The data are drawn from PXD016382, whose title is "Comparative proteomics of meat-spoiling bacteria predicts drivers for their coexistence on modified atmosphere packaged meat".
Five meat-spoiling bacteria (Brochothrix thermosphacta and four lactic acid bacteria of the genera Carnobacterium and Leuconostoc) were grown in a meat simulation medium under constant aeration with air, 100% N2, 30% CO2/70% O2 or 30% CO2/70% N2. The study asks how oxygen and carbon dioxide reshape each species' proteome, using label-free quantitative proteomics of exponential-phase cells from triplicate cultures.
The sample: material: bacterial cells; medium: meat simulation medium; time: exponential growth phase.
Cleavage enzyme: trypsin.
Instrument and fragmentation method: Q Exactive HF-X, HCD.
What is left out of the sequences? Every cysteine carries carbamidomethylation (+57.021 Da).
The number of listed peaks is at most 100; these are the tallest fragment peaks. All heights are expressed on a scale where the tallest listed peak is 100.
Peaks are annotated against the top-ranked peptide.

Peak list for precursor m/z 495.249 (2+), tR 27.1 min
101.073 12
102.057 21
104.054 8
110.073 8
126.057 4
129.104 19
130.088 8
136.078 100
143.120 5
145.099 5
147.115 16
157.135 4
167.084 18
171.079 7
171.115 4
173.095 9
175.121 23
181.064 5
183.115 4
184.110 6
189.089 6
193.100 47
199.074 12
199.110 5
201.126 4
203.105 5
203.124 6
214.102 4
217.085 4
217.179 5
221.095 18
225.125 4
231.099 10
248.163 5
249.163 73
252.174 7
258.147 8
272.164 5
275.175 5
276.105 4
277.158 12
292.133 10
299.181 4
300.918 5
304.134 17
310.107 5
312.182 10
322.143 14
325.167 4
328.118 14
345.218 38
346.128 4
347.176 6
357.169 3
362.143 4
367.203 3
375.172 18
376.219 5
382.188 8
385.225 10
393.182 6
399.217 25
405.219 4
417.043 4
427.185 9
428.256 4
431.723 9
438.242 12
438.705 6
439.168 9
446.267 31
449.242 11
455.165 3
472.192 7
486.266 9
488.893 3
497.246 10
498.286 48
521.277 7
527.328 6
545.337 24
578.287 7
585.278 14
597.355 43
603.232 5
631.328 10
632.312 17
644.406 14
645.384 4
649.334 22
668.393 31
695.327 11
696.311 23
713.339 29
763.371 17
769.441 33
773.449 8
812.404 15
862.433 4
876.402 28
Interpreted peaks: 147.115 (y1 +K), 275.175 (y2 +Q), 438.242 (y3 +Y), 585.278 (y4 +M(+15.99)), 713.339 (y5 +Q), 357.169 (y5^2+), 876.402 (y6 +Y), 438.705 (y6^2+), 277.158 (b2 +LY), 405.219 (b3 +Q), 129.104 (y1-18), 130.088 (y1-17), 258.147 (y2-17), 521.277 (y4-64), 696.311 (y5-17), 812.404 (y6-64), 249.163 (a2), 439.168 (internal YQM(+15.99)), 101.073 (Imm-Q), 104.054 (Imm-M), 136.078 (Imm-Y)
Best candidate: LYQM(+15.99)YQK
Match confidence: high
PTMs: oxidation on M4 | Chemical formula: C45H68N10O13S | Calculated monoisotopic mass: 988.4688 Da | Explained intensity: 32% | Cleavages seen: 6 of 6 | From protein: GNAT family N-acetyltransferase (RAK27_01375, A0AAW9JYM9) | Protein positions: 167-173 | Neutral mass: 988.483 Da
Probably co-isolated: QMTEMVNAEHHR, 3+, precursor 494.90. Ions: 175.121 (y1), 312.182 (y2), 449.242 (y3), 578.287 (y4), 763.371 (y6), 862.433 (y7)